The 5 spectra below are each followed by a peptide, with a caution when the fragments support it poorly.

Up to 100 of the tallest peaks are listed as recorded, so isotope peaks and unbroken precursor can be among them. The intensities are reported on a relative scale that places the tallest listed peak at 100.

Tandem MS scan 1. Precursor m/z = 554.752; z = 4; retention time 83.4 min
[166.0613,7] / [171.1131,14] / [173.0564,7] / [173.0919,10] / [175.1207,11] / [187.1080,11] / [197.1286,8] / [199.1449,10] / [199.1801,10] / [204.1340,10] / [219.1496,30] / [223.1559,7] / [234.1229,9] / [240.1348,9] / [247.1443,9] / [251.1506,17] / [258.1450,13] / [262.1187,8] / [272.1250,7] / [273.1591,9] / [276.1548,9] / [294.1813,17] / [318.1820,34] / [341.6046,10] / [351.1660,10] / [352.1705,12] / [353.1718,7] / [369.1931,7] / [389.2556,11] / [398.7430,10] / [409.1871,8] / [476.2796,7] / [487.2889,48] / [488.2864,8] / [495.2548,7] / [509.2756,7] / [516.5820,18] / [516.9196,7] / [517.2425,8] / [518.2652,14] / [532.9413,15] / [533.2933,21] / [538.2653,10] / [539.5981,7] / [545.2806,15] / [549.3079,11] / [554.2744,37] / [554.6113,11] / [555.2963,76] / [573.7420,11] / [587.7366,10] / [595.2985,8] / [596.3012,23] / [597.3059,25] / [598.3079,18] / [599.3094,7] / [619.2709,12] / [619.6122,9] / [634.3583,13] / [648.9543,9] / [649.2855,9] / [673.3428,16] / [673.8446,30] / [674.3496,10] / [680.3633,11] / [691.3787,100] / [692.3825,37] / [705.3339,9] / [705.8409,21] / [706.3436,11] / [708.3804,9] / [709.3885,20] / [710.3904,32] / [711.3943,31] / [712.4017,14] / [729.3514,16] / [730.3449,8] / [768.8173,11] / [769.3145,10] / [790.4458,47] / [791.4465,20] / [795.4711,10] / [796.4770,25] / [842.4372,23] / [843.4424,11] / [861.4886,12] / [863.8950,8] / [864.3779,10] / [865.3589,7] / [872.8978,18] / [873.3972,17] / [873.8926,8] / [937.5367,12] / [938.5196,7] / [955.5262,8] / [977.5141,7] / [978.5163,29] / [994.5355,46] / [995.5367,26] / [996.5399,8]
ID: GDVAEGDLIEHFSQFGTVEK, carrying a calcium ion in place of two protons (+37.947 Da) at an undetermined site (prob. 40%) or something else (prob. 60%)
Fragment annotation:
276.1548	y2+
476.2796	y4+
533.2933	y5+
680.3633	y6+
730.3449	y12++
872.8978	y15++
648.9543	y17+++
173.0564	b2+
272.1250	b3+
587.7366	b11++
768.8173	b14++
258.1450	y2-H2O+
863.8950	y15-H2O++
864.3779	y15-NH3++
649.2855	y17+++ isotope
769.3145	b14++ isotope
873.3972	y15++ isotope
873.8926	y15++ 2nd isotope

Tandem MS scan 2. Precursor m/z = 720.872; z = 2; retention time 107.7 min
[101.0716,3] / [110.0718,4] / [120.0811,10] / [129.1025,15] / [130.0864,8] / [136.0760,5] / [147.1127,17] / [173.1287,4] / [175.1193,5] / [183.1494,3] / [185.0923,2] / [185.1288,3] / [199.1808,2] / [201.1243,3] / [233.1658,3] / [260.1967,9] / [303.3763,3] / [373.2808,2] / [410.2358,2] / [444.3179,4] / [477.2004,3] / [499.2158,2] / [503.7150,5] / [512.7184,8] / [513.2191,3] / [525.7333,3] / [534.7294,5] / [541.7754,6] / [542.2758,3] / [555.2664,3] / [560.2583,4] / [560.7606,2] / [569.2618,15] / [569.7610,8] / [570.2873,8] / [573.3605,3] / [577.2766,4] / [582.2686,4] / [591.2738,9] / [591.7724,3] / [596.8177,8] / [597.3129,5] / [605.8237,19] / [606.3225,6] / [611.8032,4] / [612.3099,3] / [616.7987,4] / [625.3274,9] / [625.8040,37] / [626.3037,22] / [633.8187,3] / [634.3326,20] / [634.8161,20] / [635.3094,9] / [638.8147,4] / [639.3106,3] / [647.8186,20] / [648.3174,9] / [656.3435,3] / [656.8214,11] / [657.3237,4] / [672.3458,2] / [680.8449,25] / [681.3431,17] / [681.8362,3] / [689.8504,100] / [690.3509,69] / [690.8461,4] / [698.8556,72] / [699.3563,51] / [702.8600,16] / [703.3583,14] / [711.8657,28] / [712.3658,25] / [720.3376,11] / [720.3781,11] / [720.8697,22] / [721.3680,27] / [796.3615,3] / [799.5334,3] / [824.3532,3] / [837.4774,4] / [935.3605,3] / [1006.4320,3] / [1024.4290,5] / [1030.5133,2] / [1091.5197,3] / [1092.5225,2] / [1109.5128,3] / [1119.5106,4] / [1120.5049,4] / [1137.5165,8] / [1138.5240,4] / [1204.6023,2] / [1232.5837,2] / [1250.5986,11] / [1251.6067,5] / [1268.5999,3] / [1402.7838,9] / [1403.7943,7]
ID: ETPFELIEALLK plus a calcium ion in place of two protons (+37.947 Da), site not determined (prob. 75%) or something else (prob. 25%)
Fragment annotation:
147.1127	y1+
260.1967	y2+
373.2808	y3+
444.3179	y4+
573.3605	y5+
799.5334	y7+
605.8237	y10++
656.3435	y11++
129.1025	y1-H2O+
130.0864	y1-NH3+
596.8177	y10-H2O++
711.8657	precursor-H2O++
720.8697	precursor++
120.0811	F immonium
606.3225	y10++ isotope
712.3658	precursor-H2O++ isotope
721.3680	precursor++ isotope

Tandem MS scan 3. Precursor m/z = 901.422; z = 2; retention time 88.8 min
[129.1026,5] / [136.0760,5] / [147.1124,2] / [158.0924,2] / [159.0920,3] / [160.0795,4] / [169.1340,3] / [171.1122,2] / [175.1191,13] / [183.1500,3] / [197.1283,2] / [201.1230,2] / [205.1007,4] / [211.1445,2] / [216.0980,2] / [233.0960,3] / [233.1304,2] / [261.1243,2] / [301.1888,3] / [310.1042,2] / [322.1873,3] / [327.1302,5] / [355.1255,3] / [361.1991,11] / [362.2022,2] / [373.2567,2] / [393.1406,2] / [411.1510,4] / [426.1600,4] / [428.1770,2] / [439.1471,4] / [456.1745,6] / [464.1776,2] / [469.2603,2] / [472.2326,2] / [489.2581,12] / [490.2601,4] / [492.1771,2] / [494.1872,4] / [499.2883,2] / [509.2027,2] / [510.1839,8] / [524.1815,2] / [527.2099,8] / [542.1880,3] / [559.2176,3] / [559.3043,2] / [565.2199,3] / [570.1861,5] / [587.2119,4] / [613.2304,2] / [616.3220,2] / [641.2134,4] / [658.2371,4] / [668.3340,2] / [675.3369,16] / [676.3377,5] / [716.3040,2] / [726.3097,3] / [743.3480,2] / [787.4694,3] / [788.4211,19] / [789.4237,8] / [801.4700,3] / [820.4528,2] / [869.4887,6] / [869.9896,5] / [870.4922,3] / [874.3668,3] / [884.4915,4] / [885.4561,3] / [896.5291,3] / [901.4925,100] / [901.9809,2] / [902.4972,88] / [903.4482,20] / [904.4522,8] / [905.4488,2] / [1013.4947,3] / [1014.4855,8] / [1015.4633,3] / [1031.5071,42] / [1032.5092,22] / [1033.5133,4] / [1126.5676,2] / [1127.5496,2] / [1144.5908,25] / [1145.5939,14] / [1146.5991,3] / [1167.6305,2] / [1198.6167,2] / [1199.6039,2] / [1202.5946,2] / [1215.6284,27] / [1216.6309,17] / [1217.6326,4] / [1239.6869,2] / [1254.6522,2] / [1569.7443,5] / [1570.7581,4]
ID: MTD[Dehydrated]QEAIQDLWQWR (prob. 60%) or MTDQE[Dehydrated]AIQDLWQWR (prob. 25%)
Same sequence; the site is what is uncertain.
Taxon: Homo sapiens
Fragment annotation, assuming the first:
175.1191	y1+
361.1991	y2+
489.2581	y3+
675.3369	y4+
788.4211	y5+
903.4482	y6+
1031.5071	y7+
1144.5908	y8+
1215.6284	y9+
1569.7443	y12+
233.0960	b2+
587.2119	b5+
158.0924	y1-NH3+
472.2326	y3-NH3+
1013.4947	y7-H2O+
1014.4855	y7-NH3+
570.1861	b5-NH3+
205.1007	a2+
559.2176	a5+
327.1302	internal TD[Dehydrated]Q
355.1255	internal D[Dehydrated]QE
426.1600	internal D[Dehydrated]QEA
456.1745	internal TD[Dehydrated]QE
159.0920	W immonium
362.2022	y2+ isotope
490.2601	y3+ isotope
676.3377	y4+ isotope
789.4237	y5+ isotope
904.4522	y6+ isotope
905.4488	y6+ 2nd isotope
1032.5092	y7+ isotope
1033.5133	y7+ 2nd isotope
1145.5939	y8+ isotope
1146.5991	y8+ 2nd isotope
1216.6309	y9+ isotope
1217.6326	y9+ 2nd isotope
1570.7581	y12+ isotope

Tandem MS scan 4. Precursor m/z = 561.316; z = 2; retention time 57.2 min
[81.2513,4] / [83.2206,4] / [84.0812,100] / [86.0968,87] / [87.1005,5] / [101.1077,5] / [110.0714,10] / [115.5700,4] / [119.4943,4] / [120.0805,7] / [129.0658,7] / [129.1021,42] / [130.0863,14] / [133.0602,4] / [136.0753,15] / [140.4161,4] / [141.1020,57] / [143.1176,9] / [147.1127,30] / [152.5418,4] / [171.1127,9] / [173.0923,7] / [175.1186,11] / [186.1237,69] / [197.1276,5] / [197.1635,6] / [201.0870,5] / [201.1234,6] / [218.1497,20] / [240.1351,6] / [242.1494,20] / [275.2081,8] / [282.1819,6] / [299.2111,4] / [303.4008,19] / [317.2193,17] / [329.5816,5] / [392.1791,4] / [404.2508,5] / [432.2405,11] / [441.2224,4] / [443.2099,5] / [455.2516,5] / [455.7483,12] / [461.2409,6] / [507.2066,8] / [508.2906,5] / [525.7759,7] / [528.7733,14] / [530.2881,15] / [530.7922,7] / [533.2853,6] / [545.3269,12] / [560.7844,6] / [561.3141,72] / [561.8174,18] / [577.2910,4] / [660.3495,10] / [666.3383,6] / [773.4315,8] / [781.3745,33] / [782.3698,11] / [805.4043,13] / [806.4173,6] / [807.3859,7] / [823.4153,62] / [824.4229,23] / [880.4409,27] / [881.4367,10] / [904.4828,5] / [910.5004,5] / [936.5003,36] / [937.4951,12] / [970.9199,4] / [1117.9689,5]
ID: [Carbamidomethyl]-KLYDIDVAK (prob. 60%) or K[Carbamidomethyl]LYDIDVAK (prob. 30%)
Same sequence; the site is what is uncertain.
Taxon: Homo sapiens
Fragment annotation, assuming the first:
147.1127	y1+
218.1497	y2+
317.2193	y3+
432.2405	y4+
545.3269	y5+
660.3495	y6+
823.4153	y7+
936.5003	y8+
186.1237	b1+
299.2111	b2+
577.2910	b4+
805.4043	b6+
904.4828	b7+
129.1021	y1-H2O+
130.0863	y1-NH3+
201.1234	y2-NH3+
282.1819	b2-NH3+
561.3141	precursor++
143.1176	internal VA-CO
171.1127	internal VA
392.1791	internal LYD
443.2099	internal DIDV
507.2066	internal YDID
84.0812	K-NH3 immonium
86.0968	L/I immonium
101.1077	K immonium
136.0753	Y immonium
87.1005	L/I immonium isotope
561.8174	precursor++ isotope
824.4229	y7+ isotope

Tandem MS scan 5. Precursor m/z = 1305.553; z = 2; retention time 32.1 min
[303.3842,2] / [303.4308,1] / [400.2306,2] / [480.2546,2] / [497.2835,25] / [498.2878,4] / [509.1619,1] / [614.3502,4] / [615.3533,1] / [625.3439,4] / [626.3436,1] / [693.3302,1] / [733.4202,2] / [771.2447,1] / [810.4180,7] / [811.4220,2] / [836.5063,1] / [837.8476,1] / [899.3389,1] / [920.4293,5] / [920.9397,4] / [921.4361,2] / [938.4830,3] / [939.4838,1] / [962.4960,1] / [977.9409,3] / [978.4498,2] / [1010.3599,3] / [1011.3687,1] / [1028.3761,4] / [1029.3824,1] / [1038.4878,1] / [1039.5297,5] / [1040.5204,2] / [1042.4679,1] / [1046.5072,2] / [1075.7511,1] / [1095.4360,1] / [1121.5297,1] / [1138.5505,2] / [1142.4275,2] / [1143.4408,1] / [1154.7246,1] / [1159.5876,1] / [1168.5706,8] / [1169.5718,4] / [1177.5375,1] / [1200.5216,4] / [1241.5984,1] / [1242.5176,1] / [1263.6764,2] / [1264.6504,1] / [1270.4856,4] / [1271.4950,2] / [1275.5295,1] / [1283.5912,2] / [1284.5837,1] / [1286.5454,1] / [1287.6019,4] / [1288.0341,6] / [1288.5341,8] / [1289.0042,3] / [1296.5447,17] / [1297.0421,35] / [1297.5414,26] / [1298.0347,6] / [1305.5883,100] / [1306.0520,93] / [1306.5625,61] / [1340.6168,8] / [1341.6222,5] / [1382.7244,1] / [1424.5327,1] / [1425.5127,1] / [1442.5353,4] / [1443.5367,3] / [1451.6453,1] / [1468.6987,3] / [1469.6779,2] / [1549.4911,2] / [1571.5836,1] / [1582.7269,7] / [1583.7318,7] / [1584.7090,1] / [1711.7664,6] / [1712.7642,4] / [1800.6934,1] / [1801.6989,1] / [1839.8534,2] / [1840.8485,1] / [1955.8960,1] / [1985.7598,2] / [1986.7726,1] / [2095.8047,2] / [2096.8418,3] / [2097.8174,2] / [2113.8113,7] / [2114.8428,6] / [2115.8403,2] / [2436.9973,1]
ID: [Glu->pyro-Glu]-EDGNEEDKENQGDETQGQQPPQR (prob. 60%) or something else (prob. 40%)
Fragment annotation:
400.2306	y3+
497.2835	y4+
625.3439	y5+
810.4180	y7+
938.4830	y8+
1039.5297	y9+
1168.5706	y10+
1283.5912	y11+
1340.6168	y12+
1468.6987	y13+
1582.7269	y14+
1711.7664	y15+
1839.8534	y16+
920.4293	y16++
977.9409	y17++
1042.4679	y18++
771.2447	b7+
899.3389	b8+
1028.3761	b9+
1142.4275	b10+
1270.4856	b11+
1442.5353	b13+
1571.5836	b14+
1800.6934	b16+
1985.7598	b18+
2113.8113	b19+
480.2546	y4-NH3+
1451.6453	y13-NH3+
509.1619	b5-H2O+
1010.3599	b9-H2O+
1424.5327	b13-H2O+
1425.5127	b13-NH3+
2095.8047	b19-H2O+
1296.5447	precursor-H2O++
1297.0421	precursor-NH3++
498.2878	y4+ isotope
626.3436	y5+ isotope
811.4220	y7+ isotope
939.4838	y8+ isotope
978.4498	y17++ isotope
1011.3687	b9-H2O+ isotope
1029.3824	b9+ isotope
1143.4408	b10+ isotope
1169.5718	y10+ isotope
1271.4950	b11+ isotope
1284.5837	y11+ isotope
1297.5414	precursor-NH3++ isotope
1298.0347	precursor-NH3++ 2nd isotope
1341.6222	y12+ isotope
1443.5367	b13+ isotope
1583.7318	y14+ isotope
1712.7642	y15+ isotope
1801.6989	b16+ isotope
1840.8485	y16+ isotope
1986.7726	b18+ isotope

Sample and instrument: The sample was obtained from Homo sapiens. Recorded for this sample: material: anti-Flag immunoprecipitate from whole-cell lysate; extract: Flag affinity pull-down, SDS-PAGE gel bands. The protease used was trypsin. Fragmentation by HCD; spectra measured on Q Exactive HF.